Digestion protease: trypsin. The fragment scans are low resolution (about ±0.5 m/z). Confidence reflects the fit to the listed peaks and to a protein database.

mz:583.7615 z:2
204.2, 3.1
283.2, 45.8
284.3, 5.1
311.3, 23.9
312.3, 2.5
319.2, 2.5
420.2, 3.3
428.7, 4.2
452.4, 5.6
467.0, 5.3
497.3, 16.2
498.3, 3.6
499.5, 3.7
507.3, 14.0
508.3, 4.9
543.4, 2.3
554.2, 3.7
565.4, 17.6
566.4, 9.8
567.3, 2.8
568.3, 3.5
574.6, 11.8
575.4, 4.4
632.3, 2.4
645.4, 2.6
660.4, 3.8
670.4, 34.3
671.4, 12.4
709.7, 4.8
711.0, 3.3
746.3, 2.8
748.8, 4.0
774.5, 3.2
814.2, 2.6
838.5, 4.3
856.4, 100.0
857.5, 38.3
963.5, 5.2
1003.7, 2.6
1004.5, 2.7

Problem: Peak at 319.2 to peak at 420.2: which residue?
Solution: Delta = 101.0; match: threonine (T) (residue mass 101.0).

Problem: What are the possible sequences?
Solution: YFWYSTDGK
Estimated confidence: 99%

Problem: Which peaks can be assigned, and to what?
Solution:
204.2	y2
283.2	a2
311.3	b2
319.2	y3
420.2	y4
428.7	y7++
497.3	b3
498.3	b3 M+1
507.3	y5
508.3	y5 M+1
574.6	parent-H2O++
632.3	a4
660.4	b4
670.4	y6
671.4	y6 M+1
838.5	y7-H2O
856.4	y7
857.5	y7 M+1
963.5	b7

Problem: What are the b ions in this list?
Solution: b2, b3, b4 and b7.

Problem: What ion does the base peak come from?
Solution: m/z 856.4 represents y7, namely the last 7 residues (WYSTDGK), charge 1+.